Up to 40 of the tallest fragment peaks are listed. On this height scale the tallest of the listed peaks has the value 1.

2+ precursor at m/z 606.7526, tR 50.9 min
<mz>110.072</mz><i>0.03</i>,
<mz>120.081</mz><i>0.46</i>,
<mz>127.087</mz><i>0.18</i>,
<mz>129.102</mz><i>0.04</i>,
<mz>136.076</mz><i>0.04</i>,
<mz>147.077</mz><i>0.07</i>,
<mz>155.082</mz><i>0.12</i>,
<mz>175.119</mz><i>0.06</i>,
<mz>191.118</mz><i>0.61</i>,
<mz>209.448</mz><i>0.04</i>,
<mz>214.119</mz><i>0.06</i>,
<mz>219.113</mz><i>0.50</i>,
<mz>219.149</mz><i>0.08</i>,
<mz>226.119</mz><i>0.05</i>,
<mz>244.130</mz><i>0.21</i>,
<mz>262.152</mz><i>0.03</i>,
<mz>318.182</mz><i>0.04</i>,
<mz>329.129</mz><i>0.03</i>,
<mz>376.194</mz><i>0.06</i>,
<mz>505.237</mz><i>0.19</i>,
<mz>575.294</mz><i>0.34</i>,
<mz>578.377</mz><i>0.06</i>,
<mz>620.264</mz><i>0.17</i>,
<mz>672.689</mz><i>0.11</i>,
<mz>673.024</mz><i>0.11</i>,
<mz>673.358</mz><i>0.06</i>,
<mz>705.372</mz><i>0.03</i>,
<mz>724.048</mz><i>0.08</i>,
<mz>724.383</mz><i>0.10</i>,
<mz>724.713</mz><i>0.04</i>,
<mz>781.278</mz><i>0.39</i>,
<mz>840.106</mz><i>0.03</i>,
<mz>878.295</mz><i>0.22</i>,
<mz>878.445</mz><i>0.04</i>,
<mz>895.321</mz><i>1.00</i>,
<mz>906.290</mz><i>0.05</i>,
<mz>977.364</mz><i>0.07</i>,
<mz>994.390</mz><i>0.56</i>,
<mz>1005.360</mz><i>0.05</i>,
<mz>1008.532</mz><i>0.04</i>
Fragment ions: y1 +R 175.119, y2 +S 262.152, y3 +N 376.194, y4 +E 505.237, y5 +D 620.264, y7 +N[Deamidated]C[Carbamidomethyl] 895.321, y8 +V 994.390, b2 +AF 219.113, b3 +V 318.182, y7-NH3 878.295, y8-NH3 977.364, a2 191.118, imm F 120.081
Best candidate: AFVN[Deamidated]C[Carbamidomethyl]DENSR
Confidence: 99%
Next best: none close
Molecular formula: C48H73N15O20S
Theoretical neutral mass: 1211.4877 Da
Precursor error: +2.4 ppm
Intensity explained: 62%
Backbone bonds with an ion: 7 of 9
Protein match: Polymeric immunoglobulin receptor (PIGR, P01833)
Protein positions: 516-525

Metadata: The sample material stems from Homo sapiens. Sample details: material: stimulated saliva; extract: LysC and trypsin digest; method: nano-LC C18 reversed phase, Q Exactive HF, top12 DDA HCD. The digesting enzyme was trypsin. Dissociation method: HCD.